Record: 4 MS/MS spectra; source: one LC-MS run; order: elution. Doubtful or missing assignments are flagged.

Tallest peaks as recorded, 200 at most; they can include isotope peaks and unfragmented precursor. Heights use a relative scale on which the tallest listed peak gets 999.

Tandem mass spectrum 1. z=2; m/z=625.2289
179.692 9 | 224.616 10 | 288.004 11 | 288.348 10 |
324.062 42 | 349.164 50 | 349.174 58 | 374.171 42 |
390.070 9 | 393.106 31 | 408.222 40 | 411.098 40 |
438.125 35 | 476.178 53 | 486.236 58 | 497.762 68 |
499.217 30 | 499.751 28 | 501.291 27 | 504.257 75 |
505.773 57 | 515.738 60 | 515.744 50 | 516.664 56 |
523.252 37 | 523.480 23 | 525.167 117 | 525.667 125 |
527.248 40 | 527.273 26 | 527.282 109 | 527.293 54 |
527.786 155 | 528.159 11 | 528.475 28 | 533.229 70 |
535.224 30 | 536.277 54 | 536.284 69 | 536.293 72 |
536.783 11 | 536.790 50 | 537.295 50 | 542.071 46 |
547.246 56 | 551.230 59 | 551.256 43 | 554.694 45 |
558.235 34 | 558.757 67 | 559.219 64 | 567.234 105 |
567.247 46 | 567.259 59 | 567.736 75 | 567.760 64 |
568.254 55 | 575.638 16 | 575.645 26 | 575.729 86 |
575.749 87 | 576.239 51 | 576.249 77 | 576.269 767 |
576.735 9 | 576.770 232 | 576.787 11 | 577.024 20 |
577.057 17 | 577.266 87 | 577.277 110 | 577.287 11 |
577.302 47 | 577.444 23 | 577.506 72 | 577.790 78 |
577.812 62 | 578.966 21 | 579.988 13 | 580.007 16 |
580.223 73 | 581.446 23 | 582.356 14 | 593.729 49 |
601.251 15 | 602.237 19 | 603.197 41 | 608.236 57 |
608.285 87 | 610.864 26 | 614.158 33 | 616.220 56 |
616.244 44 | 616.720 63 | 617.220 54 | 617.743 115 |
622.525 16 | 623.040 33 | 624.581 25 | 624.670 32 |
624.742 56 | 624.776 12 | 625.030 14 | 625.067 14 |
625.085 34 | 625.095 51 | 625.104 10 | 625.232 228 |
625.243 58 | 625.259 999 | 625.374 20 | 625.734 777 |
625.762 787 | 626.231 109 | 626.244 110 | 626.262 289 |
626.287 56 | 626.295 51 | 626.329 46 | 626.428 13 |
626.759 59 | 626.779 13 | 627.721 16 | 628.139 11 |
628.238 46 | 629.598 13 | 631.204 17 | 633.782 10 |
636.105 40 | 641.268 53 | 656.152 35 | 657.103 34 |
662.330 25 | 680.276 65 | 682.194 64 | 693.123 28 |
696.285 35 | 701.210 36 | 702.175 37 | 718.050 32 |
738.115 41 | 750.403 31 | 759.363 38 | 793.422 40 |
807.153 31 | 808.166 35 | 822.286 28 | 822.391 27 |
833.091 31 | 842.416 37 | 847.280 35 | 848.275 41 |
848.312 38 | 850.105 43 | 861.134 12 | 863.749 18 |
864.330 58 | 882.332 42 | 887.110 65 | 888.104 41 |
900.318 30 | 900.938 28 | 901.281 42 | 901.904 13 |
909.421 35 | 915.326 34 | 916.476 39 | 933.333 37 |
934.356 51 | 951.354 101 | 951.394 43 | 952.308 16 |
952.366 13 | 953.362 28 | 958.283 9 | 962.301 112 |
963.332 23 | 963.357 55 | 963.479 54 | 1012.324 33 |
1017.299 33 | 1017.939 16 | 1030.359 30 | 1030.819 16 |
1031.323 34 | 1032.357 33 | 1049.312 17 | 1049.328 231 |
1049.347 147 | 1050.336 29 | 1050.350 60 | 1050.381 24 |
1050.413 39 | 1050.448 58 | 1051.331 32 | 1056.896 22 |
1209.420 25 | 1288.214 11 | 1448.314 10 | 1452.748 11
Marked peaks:
y3	349.174
y9-H3PO4++	476.178
y9-NH3++	516.664
y9++	525.167
y9++ iso1	525.667
y5-H2O	533.229
y5	551.230
precursor-H3PO4++	576.239
b6-H3PO4	601.251
precursor-H2O++	616.220
precursor-NH3++	616.720
precursor-NH3++ iso1	617.220
precursor++	625.232
y6	680.276
y7	847.280
y8-H3PO4	864.330
b8	901.281
y9-H3PO4	951.354
y8	962.301
y9-H2O	1031.323
y9	1049.328
y9 iso1	1050.336
Matches:
1. SLSDS[Phospho]ESDDSK (likely)
2. SLS[Phospho]DSESDDSK (unlikely)
Positional isomers that this scan does not fully resolve.

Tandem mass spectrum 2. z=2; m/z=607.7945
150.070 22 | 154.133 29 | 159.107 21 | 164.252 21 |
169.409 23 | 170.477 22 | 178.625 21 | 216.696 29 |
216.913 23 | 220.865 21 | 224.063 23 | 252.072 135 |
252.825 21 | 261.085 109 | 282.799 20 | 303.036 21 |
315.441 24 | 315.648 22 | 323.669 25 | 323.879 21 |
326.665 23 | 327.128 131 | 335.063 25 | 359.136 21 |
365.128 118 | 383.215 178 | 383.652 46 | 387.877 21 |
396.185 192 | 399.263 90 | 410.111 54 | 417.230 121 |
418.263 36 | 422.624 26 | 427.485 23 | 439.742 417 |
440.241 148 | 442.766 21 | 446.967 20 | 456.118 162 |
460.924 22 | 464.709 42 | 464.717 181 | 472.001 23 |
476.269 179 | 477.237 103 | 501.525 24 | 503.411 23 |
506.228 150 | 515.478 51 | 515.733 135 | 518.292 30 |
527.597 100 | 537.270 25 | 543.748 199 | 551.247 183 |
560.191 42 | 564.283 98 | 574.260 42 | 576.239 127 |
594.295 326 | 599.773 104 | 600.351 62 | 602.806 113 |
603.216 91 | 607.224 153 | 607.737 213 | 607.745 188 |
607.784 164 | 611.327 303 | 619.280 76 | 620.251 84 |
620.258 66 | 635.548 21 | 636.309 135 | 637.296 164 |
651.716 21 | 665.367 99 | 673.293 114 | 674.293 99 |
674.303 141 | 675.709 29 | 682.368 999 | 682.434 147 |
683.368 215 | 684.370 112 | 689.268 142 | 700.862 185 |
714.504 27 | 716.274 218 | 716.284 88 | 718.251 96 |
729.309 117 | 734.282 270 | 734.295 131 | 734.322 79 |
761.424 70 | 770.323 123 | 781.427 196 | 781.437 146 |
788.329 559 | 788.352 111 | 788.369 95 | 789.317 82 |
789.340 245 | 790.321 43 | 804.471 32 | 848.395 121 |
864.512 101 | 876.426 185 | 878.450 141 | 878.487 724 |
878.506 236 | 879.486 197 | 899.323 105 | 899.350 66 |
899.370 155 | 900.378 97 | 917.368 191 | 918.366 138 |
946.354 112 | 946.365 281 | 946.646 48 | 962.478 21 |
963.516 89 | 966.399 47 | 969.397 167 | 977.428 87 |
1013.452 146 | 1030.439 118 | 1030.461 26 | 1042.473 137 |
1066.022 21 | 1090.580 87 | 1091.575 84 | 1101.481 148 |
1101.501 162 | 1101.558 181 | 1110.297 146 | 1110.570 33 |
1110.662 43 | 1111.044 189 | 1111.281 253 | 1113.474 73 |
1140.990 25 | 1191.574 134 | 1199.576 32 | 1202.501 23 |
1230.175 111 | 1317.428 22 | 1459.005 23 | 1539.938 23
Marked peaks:
y8++	515.733
y9++	551.247
y4	576.239
y5	673.293
y5 iso1	674.293
y6-H2O	770.323
y6	788.329
y7-H2O	899.350
y7	917.368
y7 iso1	918.366
b8	969.397
y8	1030.439
y9	1101.481
Matches:
1. IAIEDPY[Phospho]SVK (probable)

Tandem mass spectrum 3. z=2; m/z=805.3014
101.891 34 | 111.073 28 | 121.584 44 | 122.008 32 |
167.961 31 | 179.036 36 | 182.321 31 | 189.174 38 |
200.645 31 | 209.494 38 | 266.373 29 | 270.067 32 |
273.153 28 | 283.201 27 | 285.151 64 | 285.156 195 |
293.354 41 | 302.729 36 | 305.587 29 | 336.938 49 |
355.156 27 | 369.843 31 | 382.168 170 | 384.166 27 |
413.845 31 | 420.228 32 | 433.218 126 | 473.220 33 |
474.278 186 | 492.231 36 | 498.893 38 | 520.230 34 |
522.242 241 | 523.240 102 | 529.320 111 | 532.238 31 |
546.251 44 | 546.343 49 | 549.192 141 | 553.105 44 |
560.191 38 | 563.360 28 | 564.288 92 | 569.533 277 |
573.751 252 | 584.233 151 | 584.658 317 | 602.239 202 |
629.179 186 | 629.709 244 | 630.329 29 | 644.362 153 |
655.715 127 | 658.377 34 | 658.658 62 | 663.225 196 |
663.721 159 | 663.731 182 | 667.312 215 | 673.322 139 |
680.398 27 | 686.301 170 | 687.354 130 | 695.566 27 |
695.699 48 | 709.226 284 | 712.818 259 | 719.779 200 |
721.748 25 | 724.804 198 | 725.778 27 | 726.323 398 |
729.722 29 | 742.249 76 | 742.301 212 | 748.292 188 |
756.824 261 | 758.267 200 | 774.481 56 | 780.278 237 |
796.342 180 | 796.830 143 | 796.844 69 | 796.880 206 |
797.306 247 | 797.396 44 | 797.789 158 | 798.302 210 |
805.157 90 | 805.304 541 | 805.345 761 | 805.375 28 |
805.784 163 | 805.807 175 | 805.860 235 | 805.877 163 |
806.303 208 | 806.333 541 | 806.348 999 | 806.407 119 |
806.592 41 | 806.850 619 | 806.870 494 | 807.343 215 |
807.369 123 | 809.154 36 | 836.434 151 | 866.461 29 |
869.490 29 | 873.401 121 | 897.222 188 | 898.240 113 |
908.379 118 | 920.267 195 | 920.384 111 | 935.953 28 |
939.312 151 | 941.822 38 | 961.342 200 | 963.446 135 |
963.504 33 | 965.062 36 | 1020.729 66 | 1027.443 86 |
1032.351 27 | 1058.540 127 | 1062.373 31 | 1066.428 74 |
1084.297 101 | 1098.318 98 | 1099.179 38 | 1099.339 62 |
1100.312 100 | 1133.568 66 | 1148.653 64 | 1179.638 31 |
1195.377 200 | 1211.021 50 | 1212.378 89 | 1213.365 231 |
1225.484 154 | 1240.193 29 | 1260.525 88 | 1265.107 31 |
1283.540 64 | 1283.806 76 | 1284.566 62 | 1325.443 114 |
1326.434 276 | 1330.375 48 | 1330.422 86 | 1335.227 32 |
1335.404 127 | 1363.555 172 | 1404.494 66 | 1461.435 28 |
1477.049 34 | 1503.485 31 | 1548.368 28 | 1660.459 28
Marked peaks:
b3	285.156
y3	549.192
y9++	663.225
y9++ iso1	663.721
y9++ iso1	663.731
y4	709.226
y10++	719.779
y11++	748.292
precursor++	805.304
y6-H2O	920.267
y7	1098.318
y8	1212.378
y9	1325.443
Matches:
1. NGLLNC[Carbamidomethyl]NDC[Carbamidomethyl]Y[Phospho]MR (probable)

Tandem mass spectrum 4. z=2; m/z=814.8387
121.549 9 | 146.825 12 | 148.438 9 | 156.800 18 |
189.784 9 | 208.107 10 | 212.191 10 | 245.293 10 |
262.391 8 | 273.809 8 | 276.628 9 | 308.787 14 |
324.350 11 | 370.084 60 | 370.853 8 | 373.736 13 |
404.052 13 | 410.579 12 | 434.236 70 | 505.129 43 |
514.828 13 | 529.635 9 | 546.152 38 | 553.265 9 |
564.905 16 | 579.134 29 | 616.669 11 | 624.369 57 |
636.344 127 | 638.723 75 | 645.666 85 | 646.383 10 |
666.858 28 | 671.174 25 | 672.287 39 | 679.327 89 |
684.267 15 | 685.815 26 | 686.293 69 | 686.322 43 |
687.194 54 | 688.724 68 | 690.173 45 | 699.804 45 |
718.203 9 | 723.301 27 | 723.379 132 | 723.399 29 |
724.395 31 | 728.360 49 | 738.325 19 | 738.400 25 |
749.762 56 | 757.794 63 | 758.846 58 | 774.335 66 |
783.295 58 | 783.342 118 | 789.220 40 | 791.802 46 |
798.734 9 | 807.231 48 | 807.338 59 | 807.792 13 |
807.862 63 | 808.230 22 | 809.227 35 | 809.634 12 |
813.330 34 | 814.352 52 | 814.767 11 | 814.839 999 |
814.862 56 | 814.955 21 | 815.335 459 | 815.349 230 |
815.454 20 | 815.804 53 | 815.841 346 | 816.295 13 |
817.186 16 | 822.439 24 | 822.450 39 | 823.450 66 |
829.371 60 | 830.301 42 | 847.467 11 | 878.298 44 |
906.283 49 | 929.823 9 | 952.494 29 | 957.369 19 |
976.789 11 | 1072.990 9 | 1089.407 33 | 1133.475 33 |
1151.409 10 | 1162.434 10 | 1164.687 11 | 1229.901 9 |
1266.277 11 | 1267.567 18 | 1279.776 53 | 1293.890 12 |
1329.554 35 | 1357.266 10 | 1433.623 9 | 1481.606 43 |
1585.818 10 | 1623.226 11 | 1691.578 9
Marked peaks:
y5	636.344
y6	723.379
b6-H2O	789.220
b6	807.231
precursor++	814.839
precursor++ iso1	815.335
y7	822.450
a7	878.298
b7	906.283
Matches:
1. TM[Oxidation]DY[Phospho]AEVSNTFVR (likely)
2. T[Phospho]M[Oxidation]DYAEVSNTFVR (unlikely)
Positional isomers that this scan does not fully resolve.

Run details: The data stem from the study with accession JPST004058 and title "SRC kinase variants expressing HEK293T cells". The sample comes from Homo sapiens. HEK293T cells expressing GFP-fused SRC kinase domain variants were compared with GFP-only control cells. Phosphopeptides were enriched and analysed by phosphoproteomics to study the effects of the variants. The sample: strain: HEK293T; material: cell lysate; extract: TiO2 phosphopeptide enrichment. Peptides were produced with trypsin as the protease.